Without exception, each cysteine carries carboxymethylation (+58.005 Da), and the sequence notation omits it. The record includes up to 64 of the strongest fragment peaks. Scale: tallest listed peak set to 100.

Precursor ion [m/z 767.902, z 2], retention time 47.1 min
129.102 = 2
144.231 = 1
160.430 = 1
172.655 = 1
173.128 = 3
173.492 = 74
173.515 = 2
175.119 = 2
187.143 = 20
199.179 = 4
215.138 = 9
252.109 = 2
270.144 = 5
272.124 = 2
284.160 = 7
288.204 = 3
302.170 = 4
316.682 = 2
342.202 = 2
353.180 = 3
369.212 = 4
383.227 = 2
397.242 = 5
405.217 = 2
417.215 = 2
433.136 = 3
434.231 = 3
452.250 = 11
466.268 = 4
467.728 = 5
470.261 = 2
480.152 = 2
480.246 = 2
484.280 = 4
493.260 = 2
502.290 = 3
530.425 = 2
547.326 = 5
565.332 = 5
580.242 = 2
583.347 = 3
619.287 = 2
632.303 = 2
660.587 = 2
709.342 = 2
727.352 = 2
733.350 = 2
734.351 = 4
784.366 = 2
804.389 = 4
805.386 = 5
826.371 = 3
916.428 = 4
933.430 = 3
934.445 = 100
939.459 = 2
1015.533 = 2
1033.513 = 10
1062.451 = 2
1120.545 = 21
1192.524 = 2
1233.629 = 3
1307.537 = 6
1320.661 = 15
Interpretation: TISLSVPQSEASSTK
Reliability: secure, 99%
Molecular formula: C64H111N17O26
Calculated mass: 1533.7886 Da
Matched intensity: 52%
Bond coverage: 6 of 14
Precursor neutral mass: 1533.789 Da
Residues whose order the peaks leave open: T1-I2, P7-E10, A11-K15
Annotated peaks:
129.102 = 2 y1-H2O+
144.231 = 1 ?
160.430 = 1 ?
172.655 = 1 ?
173.128 = 3 ?
173.492 = 74 ?
173.515 = 2 ?
175.119 = 2 ?
187.143 = 20 a2+
199.179 = 4 ?
215.138 = 9 b2+
252.109 = 2 ?
270.144 = 5 ?
272.124 = 2 ?
284.160 = 7 b3-H2O+
288.204 = 3 ?
302.170 = 4 b3+
316.682 = 2 ?
342.202 = 2 ?
353.180 = 3 ?
369.212 = 4 ?
383.227 = 2 ?
397.242 = 5 b4-H2O+
405.217 = 2 ?
417.215 = 2 ?
433.136 = 3 ?
434.231 = 3 ?
452.250 = 11 ?
466.268 = 4 ?
467.728 = 5 y9++
470.261 = 2 ?
480.152 = 2 ?
480.246 = 2 ?
484.280 = 4 b5-H2O+
493.260 = 2 y5+
502.290 = 3 b5+
530.425 = 2 ?
547.326 = 5 ?
565.332 = 5 ?
580.242 = 2 ?
583.347 = 3 b6-H2O+
619.287 = 2 ?
632.303 = 2 ?
660.587 = 2 ?
709.342 = 2 ?
727.352 = 2 ?
733.350 = 2 ?
734.351 = 4 ?
784.366 = 2 ?
804.389 = 4 ?
805.386 = 5 ?
826.371 = 3 ?
916.428 = 4 y9-H2O+
933.430 = 3 ?
934.445 = 100 y9+
939.459 = 2 ?
1015.533 = 2 ?
1033.513 = 10 y10+
1062.451 = 2 ?
1120.545 = 21 y11+
1192.524 = 2 ?
1233.629 = 3 y12+
1307.537 = 6 ?
1320.661 = 15 y13+
Likely co-fragmented peptide: LLDEEEATDNDLR/2 at m/z 766.86, with y1+ at 175.12 | y2+ at 288.20 | b3+ at 342.20 | y5+ at 632.30 | y6+ at 733.35 | y8+ at 933.43

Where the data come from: The sample analysed here came from Sus scrofa. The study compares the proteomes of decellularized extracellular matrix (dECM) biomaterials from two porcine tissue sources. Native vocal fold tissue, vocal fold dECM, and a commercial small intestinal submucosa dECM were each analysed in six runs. Experimental condition: material: vocal fold; treatment: decellularized. Digestion of the proteins employed trypsin. Spectra were acquired on Orbitrap Fusion.